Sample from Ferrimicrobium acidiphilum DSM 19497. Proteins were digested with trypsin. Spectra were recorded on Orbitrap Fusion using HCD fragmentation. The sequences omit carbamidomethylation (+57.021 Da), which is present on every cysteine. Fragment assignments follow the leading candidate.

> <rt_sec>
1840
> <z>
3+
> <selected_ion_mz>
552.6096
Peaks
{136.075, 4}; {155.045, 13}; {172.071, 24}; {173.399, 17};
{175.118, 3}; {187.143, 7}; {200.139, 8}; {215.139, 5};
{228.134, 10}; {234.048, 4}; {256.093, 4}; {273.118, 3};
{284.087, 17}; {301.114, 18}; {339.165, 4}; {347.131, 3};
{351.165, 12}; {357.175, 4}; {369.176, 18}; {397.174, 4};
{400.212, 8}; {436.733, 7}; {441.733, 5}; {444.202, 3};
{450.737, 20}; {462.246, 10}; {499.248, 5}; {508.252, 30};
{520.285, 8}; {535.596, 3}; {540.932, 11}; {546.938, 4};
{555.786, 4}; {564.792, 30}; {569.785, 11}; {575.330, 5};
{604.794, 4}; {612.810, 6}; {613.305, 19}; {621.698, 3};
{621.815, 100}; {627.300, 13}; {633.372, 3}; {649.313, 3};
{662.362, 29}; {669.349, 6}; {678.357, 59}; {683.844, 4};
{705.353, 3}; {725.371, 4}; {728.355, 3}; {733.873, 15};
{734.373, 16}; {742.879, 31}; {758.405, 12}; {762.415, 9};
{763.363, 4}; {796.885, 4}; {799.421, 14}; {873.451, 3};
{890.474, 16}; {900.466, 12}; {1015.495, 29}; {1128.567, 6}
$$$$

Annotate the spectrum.
175.118 = y1 | 462.246 = y3 | 575.330 = y4 | 662.362 = y5 | 799.421 = y6 | 400.212 = y6++ | 900.466 = y7 | 450.737 = y7++ | 1015.495 = y8 | 508.252 = y8++ | 564.792 = y9++ | 621.815 = y10++ | 678.357 = y11++ | 742.879 = y12++ | 172.071 = b2 | 301.114 = b3 | 441.733 = y7-H2O++ | 499.248 = y8-H2O++ | 555.786 = y9-H2O++ | 612.810 = y10-H2O++ | 613.305 = y10-NH3++ | 669.349 = y11-H2O++ | 733.873 = y12-H2O++ | 155.045 = b2-NH3 | 284.087 = b3-NH3 | 397.174 = b4-NH3 | 273.118 = a3 | 546.938 = precursor-NH3+++ | 187.143 = internal-IT-CO | 200.139 = internal-LN-CO | 215.139 = internal-IT | 228.134 = internal-LN | 339.165 = internal-NEL-H2O | 357.175 = internal-NEL | 734.373 = y12-H2O++ isotope

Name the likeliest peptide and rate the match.
GNELNIDTHSITWR (confidence 0.99)

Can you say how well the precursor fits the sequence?
Calc. m/z 552.6094, error +0.4 ppm.